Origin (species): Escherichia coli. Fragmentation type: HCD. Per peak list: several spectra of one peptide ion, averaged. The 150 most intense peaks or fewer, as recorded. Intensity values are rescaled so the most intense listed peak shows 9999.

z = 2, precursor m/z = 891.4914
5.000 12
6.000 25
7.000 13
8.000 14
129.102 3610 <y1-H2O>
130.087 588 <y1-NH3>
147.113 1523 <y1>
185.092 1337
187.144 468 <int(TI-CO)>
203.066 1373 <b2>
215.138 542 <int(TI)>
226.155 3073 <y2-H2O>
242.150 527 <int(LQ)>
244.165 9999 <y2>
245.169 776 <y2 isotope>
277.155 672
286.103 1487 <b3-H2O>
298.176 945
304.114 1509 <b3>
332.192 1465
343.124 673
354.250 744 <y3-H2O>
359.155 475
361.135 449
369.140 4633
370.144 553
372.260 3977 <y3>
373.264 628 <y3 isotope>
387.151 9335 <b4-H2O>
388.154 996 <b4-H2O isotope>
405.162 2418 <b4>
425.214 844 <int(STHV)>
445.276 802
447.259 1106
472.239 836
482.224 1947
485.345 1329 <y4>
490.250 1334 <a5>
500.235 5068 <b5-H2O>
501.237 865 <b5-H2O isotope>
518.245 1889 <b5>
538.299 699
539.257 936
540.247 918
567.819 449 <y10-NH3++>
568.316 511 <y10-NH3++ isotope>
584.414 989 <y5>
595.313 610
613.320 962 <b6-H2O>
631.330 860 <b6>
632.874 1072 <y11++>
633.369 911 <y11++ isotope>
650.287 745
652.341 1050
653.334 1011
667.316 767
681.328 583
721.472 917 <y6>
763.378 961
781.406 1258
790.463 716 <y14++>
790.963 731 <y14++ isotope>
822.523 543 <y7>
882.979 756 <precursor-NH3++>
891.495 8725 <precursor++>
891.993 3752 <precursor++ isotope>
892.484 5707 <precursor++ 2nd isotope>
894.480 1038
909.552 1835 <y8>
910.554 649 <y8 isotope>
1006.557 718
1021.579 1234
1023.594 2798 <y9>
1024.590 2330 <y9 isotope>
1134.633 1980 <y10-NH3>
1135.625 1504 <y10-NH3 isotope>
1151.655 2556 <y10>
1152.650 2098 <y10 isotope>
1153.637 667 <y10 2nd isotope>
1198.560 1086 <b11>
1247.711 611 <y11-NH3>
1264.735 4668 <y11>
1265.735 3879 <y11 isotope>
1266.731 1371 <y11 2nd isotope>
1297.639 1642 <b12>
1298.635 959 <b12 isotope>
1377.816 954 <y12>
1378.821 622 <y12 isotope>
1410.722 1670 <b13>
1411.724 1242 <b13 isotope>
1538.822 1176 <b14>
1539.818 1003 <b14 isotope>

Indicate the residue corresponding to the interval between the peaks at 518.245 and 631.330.
With a residue mass of 113.084, leucine or isoleucine (L/I) matches the gap of 113.085.

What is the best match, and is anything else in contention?
SDTTILQNSTHVIKPK [confident]

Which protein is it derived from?
2-methylcitrate synthase (prpC, P31660), residues 2 to 17.

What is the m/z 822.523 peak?
It is y7 at m/z 822.523: the last 7 residues (THVIKPK), charge 1+.

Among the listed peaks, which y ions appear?
y1, y2, y3, y4, y5, y6, y7, y8, y9, y10, y11, y12 and y14.

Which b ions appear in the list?
b2, b3, b4, b5, b6, b11, b12, b13 and b14.